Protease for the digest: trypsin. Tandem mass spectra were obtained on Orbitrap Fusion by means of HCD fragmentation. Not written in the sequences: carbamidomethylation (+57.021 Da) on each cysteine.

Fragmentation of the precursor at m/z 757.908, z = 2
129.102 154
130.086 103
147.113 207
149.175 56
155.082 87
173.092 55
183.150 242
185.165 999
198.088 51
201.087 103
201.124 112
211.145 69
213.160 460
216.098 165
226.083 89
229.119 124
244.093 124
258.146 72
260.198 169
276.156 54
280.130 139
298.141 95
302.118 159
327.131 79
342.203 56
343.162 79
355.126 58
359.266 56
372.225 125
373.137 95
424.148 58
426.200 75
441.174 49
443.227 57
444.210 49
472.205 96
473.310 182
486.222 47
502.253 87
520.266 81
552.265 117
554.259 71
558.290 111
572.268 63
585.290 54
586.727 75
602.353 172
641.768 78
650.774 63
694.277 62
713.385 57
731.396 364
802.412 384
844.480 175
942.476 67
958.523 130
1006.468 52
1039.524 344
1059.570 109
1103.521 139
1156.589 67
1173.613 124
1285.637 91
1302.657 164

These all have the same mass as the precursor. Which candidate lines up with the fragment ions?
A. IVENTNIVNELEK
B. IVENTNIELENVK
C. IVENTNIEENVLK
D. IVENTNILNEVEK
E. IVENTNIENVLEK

Option C. Matched b and y ions per candidate: 10 for A, 10 for B, 13 for C, 10 for D and 11 for E.

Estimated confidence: 99%
Ion assignments: a2 = 185.165, b2 = 213.160, y6 = 731.396, y1 = 147.113, y4 = 473.310, y7 = 844.480, y5 = 602.353, y2 = 260.198, internal NT = 216.098, y11 = 1302.657, y1-H2O = 129.102, y8 = 958.523, y10 = 1173.613, internal EN = 244.093, internal VE = 229.119, internal VE-CO = 201.124, y9 = 1059.570, y1-NH3 = 130.086, internal EENV = 472.205, internal EEN = 373.137, y11-NH3 = 1285.637, internal EN-H2O = 226.083, internal VEN = 343.162, y10-NH3 = 1156.589, internal EEN-H2O = 355.126, internal NTNI = 443.227, y6-H2O = 713.385, y3 = 359.266, b3 = 342.203, internal NT-H2O = 198.088, internal VENT = 444.210, internal NIEE = 486.222
Likely interfering peptide: EAPLPGM[Oxidation]PFGEGPAK (2+, m/z 757.37): b2 = 201.087, b3 = 298.141, y4 = 372.225, y6 = 558.290, y8 = 802.412, y10 = 1006.468, y11 = 1103.521